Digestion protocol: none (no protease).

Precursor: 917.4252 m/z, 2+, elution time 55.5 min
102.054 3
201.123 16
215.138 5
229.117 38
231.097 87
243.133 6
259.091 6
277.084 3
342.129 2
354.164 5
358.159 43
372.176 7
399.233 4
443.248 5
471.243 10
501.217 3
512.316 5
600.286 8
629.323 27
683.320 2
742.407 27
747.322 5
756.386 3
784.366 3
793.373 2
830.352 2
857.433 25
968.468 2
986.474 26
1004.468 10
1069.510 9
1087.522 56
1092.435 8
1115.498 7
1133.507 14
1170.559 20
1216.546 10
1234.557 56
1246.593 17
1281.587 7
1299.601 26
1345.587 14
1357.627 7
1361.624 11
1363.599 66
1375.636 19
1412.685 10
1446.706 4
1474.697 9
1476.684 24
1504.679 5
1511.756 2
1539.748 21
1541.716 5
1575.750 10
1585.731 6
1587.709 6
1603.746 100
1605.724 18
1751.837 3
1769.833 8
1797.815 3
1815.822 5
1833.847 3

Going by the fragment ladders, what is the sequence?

The 2+ precursor ion, m/z 917.4252, has neutral mass 1832.836 Da.

y series (read from the C-terminus; start 19.018, water plus a proton):
y2 231.097: +212.079 = a gap that may be D + P (this step gives no order)
y? 629.323: +398.226 = a stretch that the mass alone does not identify
y? 742.407: +113.084 = L/I
y? 857.433: +115.026 = D
y? 986.474: +129.041 = E
y? 1087.522: +101.048 = T
y? 1234.557: +147.035 = M(+15.99)
y? 1363.599: +129.042 = E
y? 1476.684: +113.085 = L/I
y? 1605.724: +129.040 = E
Subtract the last y ion from the whole peptide (MH+): 228.12 = a gap that may be D + L/I, or E + V (this step gives no order)

b series, read from the N-terminus, beginning at a proton (1.007):
b2 229.117: +228.110 = a gap that may be D + L/I, or E + V, or M + P (this step gives no order)
b3 358.159: +129.042 = E
b4 471.243: +113.084 = L/I
b5 600.286: +129.043 = E
b6 747.322: +147.036 = M(+15.99)
b? 1092.435: +345.113 = a stretch that the mass alone does not identify
b? 1361.624: +269.189 = a gap that may be L/I + R (this step gives no order)
b? 1474.697: +113.073 = L/I
b? 1603.746: +129.049 = E
From the end of the b ladder to the whole peptide (MH+, less water): 212.09 = a gap that may be D + P (this step gives no order)

The complement of y 629.323 lies 156.10 from b 1361.624: R

These singly charged ions give only part of the sequence: {228.110}ELEM[Oxidation]TEDLRLE{212.079}. L is written for L/I.

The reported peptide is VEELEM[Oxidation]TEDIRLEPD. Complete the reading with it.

228.110 Da is VE, whose residues add up to 228.111.
212.079 Da is PD, whose residues add up to 212.080.
Whole peptide: calculated 1832.835 Da, measured 1832.836.

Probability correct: 99%
Peaks accounted for:
| m/z | ion |
|---|---|
| 231.097 | y_2 +PD |
| 629.323 | y_5 +RLE |
| 742.407 | y_6 +I |
| 857.433 | y_7 +D |
| 986.474 | y_8 +E |
| 1087.522 | y_9 +T |
| 1234.557 | y_10 +M[Oxidation] |
| 1363.599 | y_11 +E |
| 1476.684 | y_12 +L |
| 1605.724 | y_13 +E |
| 229.117 | b_2 +VE |
| 358.159 | b_3 +E |
| 471.243 | b_4 +L |
| 600.286 | b_5 +E |
| 747.322 | b_6 +M[Oxidation] |
| 1092.435 | b_9 +TED |
| 1361.624 | b_11 +IR |
| 1474.697 | b_12 +L |
| 1603.746 | b_13 +E |
| 342.129 | y_3-18 |
| 968.468 | y_8-18 |
| 1069.510 | y_9-18 |
| 1170.559 | y_10-64 |
| 1216.546 | y_10-18 |
| 1299.601 | y_11-64 |
| 1345.587 | y_11-18 |
| 1412.685 | y_12-64 |
| 1541.716 | y_13-64 |
| 1587.709 | y_13-18 |
| 683.320 | b_6-64 |
| 784.366 | b_7-64 |
| 830.352 | b_7-18 |
| 1539.748 | b_13-64 |
| 1585.731 | b_13-18 |
| 793.373 | b_13-18(2+) |
| 201.123 | a_2 |
| 443.248 | a_4 |
| 1446.706 | a_12 |
| 1575.750 | a_13 |
| 215.138 | internal EL-28 |
| 243.133 | internal EL |
| 259.091 | internal EE |
| 277.084 | internal EM[Oxidation] |
| 354.164 | internal EEL-18 |
| 372.176 | internal EEL |
| 399.233 | internal RLE |
| 501.217 | internal EELE |
| 512.316 | internal IRLE |
| 102.054 | E immonium |